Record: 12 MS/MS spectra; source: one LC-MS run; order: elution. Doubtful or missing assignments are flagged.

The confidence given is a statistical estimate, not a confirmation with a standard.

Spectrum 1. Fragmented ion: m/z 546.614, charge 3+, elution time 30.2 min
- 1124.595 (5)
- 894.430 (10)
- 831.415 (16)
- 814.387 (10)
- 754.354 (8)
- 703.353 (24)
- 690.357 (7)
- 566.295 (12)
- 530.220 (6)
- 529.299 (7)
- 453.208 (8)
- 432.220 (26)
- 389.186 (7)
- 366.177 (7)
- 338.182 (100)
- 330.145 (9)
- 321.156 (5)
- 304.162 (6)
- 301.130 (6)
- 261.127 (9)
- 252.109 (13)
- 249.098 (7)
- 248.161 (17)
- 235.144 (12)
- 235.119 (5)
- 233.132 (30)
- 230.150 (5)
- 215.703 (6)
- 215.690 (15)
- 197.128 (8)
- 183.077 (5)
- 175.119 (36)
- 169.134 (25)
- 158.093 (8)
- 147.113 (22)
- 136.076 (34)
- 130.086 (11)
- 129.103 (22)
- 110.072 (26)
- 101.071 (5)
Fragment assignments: -
Leading candidate: unknown
Several fragments fit a peptide of similar m/z: M[Oxidation]LQHIDYR, 2+, precursor 546.27. Ions: y1 = 175.12; b2 = 261.13; y2 = 338.18; b3 = 389.19; y3 = 453.21; y4 = 566.30; y5 = 703.35; b6 = 754.35; y6 = 831.42

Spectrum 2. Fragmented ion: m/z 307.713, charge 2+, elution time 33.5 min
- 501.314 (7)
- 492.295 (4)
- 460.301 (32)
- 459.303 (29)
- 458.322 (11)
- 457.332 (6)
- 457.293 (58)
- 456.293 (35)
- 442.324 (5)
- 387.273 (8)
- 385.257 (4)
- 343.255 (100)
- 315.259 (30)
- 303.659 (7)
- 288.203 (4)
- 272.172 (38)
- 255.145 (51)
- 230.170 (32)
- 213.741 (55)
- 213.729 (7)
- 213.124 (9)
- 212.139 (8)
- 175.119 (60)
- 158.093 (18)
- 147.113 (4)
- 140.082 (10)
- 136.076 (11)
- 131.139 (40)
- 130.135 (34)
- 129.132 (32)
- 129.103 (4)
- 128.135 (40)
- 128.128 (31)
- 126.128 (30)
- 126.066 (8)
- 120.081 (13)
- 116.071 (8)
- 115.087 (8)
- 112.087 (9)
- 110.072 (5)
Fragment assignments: -
Leading candidate: unidentified

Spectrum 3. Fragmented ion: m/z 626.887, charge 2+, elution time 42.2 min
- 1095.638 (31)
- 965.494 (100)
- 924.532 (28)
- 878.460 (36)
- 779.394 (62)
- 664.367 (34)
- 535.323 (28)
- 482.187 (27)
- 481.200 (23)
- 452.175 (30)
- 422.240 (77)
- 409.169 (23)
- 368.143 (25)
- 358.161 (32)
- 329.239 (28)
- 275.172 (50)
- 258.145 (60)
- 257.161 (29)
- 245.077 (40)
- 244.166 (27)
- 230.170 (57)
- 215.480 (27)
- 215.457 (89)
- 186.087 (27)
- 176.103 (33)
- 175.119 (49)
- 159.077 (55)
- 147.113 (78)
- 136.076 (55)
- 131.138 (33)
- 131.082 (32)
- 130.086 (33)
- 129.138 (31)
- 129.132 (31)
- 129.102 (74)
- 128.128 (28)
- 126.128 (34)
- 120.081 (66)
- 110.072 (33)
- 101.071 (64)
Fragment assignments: -
Leading candidate: not identified
Several fragments fit a peptide of similar m/z: TGQSVDELFQK, 2+, precursor 626.31. Ions: y1 = 147.11; b2 = 159.08; y2 = 275.17; y3 = 422.24; y4 = 535.32; y5 = 664.37; y6 = 779.39; y7 = 878.46; y8 = 965.49

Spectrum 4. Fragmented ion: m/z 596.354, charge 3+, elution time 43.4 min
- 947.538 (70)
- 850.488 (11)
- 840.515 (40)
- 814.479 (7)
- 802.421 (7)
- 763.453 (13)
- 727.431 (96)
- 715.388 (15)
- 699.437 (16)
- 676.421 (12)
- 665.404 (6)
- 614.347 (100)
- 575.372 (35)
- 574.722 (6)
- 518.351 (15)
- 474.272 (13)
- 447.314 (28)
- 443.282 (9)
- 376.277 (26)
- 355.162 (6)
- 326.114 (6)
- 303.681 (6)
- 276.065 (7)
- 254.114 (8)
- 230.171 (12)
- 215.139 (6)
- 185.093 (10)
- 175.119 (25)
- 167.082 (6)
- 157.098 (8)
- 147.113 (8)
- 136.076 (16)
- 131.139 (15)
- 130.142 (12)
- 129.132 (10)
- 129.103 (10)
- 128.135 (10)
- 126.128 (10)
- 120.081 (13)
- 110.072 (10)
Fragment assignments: -
Leading candidate: no reliable match

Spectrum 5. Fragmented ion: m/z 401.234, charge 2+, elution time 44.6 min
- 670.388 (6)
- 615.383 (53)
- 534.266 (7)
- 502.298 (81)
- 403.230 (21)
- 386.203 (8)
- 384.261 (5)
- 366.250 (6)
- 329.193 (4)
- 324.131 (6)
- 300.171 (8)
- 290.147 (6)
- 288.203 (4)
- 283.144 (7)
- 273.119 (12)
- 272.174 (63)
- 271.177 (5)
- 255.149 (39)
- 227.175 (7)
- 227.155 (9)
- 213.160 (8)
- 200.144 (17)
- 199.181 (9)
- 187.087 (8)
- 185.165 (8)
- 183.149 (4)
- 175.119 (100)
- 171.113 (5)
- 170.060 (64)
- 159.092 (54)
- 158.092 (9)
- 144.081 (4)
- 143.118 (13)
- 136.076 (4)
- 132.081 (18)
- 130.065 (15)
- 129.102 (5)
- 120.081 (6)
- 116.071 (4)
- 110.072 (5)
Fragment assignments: -
Leading candidate: unidentified

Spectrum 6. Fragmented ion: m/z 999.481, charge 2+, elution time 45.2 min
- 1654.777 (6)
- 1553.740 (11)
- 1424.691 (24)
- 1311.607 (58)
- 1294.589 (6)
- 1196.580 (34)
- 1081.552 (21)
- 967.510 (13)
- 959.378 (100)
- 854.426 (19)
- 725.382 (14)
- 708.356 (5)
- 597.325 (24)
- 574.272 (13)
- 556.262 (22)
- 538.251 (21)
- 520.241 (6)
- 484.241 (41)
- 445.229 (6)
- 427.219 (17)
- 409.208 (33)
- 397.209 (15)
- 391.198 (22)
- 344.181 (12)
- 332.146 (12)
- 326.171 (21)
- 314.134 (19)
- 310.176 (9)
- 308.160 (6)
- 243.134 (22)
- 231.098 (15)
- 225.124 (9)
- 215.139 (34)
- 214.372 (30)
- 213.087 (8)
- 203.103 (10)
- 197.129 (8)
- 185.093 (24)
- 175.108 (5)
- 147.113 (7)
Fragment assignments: -
Leading candidate: not identified
Several fragments fit a peptide of similar m/z: ELTTEIDNNIEQISSYK, 2+, precursor 998.99. Ions: y1 = 147.11; b2 = 243.13; y2 = 310.18; b3 = 344.18; y3 = 397.21; b4 = 445.23; y4 = 484.24; b5 = 574.27; y5 = 597.33; y6 = 725.38; y7 = 854.43; y8 = 967.51; y9 = 1081.55

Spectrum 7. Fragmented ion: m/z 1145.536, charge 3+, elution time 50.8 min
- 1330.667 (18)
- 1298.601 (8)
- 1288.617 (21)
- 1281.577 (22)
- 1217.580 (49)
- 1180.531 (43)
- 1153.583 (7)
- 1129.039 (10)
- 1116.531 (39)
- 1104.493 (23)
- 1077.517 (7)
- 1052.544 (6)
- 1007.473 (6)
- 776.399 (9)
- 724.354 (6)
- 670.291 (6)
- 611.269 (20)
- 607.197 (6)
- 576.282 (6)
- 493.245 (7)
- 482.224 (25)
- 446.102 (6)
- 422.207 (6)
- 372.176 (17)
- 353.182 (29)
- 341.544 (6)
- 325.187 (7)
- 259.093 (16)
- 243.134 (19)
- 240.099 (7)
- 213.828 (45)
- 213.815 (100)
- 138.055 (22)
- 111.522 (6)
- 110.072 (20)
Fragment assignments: imm(H) = 110.07; b2 = 240.10; int(IE) = 243.13; int(EE) = 259.09; a3 = 325.19; b3 = 353.18; int(IEE) = 372.18; y3 = 422.21; b4 = 482.22; y4 = 493.25; y5-64 = 576.28; b5 = 611.27; b6 = 724.35; y7-64 = 776.40; b19^2+ = 1077.52; b9 = 1104.49; y10-64 = 1116.53; y10 = 1180.53; b10 = 1217.58; y11 = 1281.58; b11 = 1288.62; y12-64 = 1330.67
Leading candidate: [Gln->pyro-Glu]-QQIEELENHLATQANNSHITPQDLSM[Oxidation]AM[Oxidation]QK (confidence 90%)
Monoisotopic mass: 3433.5878 Da
Matched intensity: 64%

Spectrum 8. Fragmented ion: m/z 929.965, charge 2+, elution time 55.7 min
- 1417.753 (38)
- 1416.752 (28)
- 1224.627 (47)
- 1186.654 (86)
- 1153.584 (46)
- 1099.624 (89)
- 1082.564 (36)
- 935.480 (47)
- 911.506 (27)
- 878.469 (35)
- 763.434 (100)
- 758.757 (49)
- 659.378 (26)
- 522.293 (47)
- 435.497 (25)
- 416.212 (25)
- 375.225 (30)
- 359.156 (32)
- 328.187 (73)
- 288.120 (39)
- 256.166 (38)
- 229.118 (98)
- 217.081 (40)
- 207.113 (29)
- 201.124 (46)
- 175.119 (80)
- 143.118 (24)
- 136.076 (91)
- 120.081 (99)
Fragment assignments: -
Leading candidate: unknown

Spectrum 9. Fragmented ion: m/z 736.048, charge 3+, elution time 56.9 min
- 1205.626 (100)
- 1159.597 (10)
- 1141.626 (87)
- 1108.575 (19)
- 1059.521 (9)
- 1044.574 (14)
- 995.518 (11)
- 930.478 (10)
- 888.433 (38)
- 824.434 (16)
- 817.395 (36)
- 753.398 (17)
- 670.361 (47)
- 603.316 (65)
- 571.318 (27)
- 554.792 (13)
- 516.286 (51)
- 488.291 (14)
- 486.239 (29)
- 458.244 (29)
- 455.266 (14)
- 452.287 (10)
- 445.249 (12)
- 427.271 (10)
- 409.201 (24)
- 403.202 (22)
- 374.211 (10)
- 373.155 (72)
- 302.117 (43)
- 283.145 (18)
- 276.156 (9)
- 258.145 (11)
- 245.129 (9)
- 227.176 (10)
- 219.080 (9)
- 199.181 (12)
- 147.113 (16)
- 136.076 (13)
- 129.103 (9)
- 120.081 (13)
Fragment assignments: y1-18 = 129.10; imm(Y) = 136.08; y1 = 147.11; y9^2+ = 554.79; y10^2+ = 603.32; b7-64 = 824.43; b7 = 888.43; y9 = 1108.58; y10 = 1205.63
Leading candidate: M[Oxidation]LERDNILPPEWLSSVYK (confidence 45%)

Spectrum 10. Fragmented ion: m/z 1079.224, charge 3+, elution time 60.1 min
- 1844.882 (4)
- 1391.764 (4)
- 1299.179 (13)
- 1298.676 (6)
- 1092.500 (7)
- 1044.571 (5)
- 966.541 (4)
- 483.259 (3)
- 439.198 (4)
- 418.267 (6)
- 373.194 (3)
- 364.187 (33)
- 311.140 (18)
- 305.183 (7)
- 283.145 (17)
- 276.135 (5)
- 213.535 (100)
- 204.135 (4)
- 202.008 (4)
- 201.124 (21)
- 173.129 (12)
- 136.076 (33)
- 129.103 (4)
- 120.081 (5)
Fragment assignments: -
Leading candidate: no confident match

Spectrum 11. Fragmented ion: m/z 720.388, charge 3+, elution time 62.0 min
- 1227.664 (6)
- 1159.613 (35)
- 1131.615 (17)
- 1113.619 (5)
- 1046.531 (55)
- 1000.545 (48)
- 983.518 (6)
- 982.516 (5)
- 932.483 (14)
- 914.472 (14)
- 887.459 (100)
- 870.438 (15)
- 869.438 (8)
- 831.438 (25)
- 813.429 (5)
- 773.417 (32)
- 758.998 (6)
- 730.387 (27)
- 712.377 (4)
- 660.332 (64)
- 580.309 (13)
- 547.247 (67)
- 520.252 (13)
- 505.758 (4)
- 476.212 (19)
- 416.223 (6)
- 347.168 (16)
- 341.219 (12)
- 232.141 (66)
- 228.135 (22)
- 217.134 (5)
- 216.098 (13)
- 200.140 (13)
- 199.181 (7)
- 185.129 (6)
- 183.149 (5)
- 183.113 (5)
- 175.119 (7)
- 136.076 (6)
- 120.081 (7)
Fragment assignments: -
Leading candidate: none found
Several fragments fit a peptide of similar m/z: ERFSPLTTNLINLLAENGR, 3+, precursor 720.06. Ions: y1 = 175.12; y2 = 232.14; b4 = 520.25; b6 = 730.39; b7 = 831.44; b8 = 932.48; b9 = 1046.53; b10 = 1159.61

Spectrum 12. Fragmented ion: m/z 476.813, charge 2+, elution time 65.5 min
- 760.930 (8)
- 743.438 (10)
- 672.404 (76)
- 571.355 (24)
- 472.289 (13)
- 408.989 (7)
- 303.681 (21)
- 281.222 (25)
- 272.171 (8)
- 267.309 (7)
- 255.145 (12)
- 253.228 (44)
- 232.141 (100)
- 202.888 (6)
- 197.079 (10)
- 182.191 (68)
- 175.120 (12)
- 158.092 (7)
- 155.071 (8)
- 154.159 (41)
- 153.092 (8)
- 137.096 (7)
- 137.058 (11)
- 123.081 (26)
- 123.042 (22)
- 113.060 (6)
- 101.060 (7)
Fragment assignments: -
Leading candidate: no peptide assigned

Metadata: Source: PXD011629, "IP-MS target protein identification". Proteins were proteolysed with trypsin. Fragmentation | HCD.